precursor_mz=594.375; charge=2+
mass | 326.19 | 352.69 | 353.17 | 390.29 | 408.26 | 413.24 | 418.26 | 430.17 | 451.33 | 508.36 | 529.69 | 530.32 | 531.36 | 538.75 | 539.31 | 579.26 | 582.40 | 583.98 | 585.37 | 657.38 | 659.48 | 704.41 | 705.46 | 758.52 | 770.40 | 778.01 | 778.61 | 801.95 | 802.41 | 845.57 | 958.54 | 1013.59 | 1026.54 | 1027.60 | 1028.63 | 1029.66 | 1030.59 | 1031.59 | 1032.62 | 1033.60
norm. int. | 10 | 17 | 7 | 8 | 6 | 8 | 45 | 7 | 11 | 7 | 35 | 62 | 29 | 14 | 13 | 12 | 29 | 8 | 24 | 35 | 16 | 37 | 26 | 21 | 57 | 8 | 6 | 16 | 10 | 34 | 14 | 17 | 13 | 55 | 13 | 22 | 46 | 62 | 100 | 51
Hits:
  [+304.2071]-LLGAVSPAR (99%)
Elemental formula: C47[13C]7H95N13[15N]2O14
Calculated mass: 1186.7358 Da
Intensity explained: 33%
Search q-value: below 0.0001
Protein's organism: Streptomyces formicae
Residues the ladder does not order: G3-A4, P7-A8
Labelled peaks:
326.19: y3-NH3
390.29: a1
413.24: y4-NH3
418.26: b1
430.17: y4
531.36: b2
582.40: y6-H2O
585.37: precursor-H2O^2
657.38: y7
659.48: b4
758.52: b5
770.40: y8
845.57: b6
1013.59: b8

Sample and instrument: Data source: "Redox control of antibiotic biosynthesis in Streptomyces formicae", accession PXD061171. The sample was sourced from Streptomyces formicae. Experimental condition: material: whole-cell biomass; medium: SFM agar; time: 5 days growth. Digestion enzyme: trypsin. Acquisition details: instrument Orbitrap Eclipse, fragmentation CID. The fragment scans are low resolution (about ±0.5 m/z).